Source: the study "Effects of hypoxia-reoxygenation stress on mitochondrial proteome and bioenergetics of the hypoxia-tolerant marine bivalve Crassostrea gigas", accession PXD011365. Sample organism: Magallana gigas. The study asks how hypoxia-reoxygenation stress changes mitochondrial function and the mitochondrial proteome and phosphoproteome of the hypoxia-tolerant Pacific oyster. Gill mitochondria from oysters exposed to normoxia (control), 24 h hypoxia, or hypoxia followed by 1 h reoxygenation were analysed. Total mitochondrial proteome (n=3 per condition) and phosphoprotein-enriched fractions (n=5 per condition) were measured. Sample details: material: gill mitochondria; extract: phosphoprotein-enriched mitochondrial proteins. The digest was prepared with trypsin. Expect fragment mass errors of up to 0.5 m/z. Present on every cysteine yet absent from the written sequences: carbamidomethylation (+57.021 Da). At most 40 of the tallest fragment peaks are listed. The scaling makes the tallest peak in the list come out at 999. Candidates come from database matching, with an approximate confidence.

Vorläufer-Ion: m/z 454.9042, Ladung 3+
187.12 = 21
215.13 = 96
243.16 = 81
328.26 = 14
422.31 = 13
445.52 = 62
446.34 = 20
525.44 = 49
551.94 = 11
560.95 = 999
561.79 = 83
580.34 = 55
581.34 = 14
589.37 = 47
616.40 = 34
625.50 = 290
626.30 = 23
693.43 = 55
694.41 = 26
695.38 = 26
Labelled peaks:
* 693.43 = y5
* 525.44 = y8^2+
* 560.95 = y9^2+
* 625.50 = y10^2+
* 243.16 = b2
* 616.40 = y10-H2O^2+
* 215.13 = a2
* 694.41 = y5 iso1
Shortlist: {"IEAAREEEFIR": "fairly confident"}
Modifications: none
Chemical formula: C59H95N17O20
Monoisotopic mass: 1361.6939 Da
Precursor error: -2.3 ppm
Explained intensity: 81%
Bond coverage: 4 of 10
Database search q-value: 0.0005
Residues whose order the peaks leave open: A4-E6, E7-R11